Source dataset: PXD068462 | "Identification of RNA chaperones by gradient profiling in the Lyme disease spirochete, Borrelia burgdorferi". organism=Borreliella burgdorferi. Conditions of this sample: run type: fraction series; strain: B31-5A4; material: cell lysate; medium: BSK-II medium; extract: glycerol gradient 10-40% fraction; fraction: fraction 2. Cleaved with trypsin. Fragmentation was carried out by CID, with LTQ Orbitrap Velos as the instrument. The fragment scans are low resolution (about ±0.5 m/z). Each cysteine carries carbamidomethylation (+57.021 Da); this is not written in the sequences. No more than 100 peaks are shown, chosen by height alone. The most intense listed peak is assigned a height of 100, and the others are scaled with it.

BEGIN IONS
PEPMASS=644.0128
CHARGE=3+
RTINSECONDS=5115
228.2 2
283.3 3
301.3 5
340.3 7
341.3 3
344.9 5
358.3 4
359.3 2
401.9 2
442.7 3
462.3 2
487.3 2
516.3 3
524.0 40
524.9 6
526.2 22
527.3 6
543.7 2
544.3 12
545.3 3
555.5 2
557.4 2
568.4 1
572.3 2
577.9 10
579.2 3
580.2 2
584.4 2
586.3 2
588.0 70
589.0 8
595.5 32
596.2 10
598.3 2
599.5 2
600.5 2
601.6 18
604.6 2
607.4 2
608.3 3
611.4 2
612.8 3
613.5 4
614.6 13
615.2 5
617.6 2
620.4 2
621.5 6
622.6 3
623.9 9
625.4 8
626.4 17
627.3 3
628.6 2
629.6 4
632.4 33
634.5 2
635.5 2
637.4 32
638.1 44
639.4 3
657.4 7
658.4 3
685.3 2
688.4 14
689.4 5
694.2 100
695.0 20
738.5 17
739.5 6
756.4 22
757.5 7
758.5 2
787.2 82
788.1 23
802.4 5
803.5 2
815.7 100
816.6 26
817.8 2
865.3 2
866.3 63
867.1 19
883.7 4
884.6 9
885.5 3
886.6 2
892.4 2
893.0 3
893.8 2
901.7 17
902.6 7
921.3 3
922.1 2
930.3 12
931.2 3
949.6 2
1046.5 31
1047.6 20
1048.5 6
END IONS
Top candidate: AGATGWLVKPFNPEALMK, probability 99%
Matched intensity: 64%
Cleavages seen: 11 of 17
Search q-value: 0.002
From protein: Uncharacterized protein BB0570 (BB0570, Q0MYS3)
Protein's organism: Borreliella burgdorferi
Order taken from the database: P10-F11, P13-K18
Ions assigned: 301.3 is b4; 358.3 is b5; 524.0 is y9++; 526.2 is b6-H2O; 527.3 is b6-H2O 13C; 544.3 is b6; 545.3 is b6 13C; 577.9 is y15+++; 588.0 is y10++; 601.6 is y16+++; 637.4 is y11++; 639.4 is b7-H2O; 657.4 is b7; 658.4 is b7 13C; 688.4 is y6; 689.4 is y6 13C; 694.2 is y12++; 738.5 is b8-H2O; 739.5 is b8-H2O 13C; 756.4 is b8; 757.5 is b8 13C; 787.2 is y13++; 802.4 is y7; 803.5 is y7 13C; 815.7 is y14++; 866.3 is y15++; 884.6 is b9; 885.5 is b9 13C; 901.7 is y16++; 930.3 is y17++; 1046.5 is y9; 1047.6 is y9 13C